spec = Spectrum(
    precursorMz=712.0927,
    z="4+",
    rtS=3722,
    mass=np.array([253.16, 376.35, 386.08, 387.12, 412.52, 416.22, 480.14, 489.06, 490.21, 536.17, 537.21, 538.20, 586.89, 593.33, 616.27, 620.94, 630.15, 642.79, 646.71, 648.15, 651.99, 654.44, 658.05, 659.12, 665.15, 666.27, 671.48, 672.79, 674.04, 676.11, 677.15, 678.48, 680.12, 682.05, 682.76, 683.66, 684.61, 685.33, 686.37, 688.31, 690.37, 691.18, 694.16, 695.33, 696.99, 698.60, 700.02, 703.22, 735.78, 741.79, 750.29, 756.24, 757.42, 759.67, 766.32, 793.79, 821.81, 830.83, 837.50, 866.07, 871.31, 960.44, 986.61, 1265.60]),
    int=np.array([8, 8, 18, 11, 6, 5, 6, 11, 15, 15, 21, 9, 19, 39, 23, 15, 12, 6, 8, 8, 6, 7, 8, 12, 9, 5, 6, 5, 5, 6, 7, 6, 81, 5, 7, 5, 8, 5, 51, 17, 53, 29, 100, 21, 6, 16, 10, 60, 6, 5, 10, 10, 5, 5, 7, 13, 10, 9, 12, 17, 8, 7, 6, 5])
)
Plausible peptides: {"[TMT6plex]-WGLGLDDEGSSQGEPQSK[Acetyl]SPQESR": "almost certain, 99%"}
Chemical formula: C116[13C]4H186N33[15N]O46 | Theoretical neutral mass: 2844.3365 Da | Precursor error: +1.8 ppm | Bond coverage: 14 of 23 | Protein match: CREB-binding protein (CREBBP, Q92793) | Taxon: Homo sapiens | Precursor neutral mass: 2844.342 Da
What each peak is:
b1 416.22
y10^2+ 593.33
y5 616.27
y17^3+ 620.94
y11^2+ 658.05
y18^3+ 659.12
y6-H2O 685.33
y12^2+ 686.37
y6 703.22
y13^2+ 750.29
b5 756.24
b13^2+ 766.32
y14^2+ 793.79
b14-H2O^2+ 821.81
b14^2+ 830.83
y15^2+ 837.50
y16^2+ 866.07
y8 960.44
b7 986.61

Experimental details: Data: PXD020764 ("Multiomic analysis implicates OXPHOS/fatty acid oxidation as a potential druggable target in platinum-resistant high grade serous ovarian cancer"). Biological source: Homo sapiens. Cell lysates digested, acetyl-lysine peptides enriched with an antibody, TMT-10plex labelled with a pooled bridge channel, analysed by LC-MS/MS on an Orbitrap Fusion. Conditions of this sample: material: cells; health: high grade serous ovarian cancer; extract: acetyl-lysine peptide enrichment (acetylome); multiplexed conditions: cell line pairs (platinum-sensitive and resistant), carboplatin 8 h, 24 h or vehicle, plus bridge channel. The digestion used trypsin. MS instrument: Orbitrap Fusion | fragmentation: CID. Expect fragment mass errors of up to 0.5 m/z.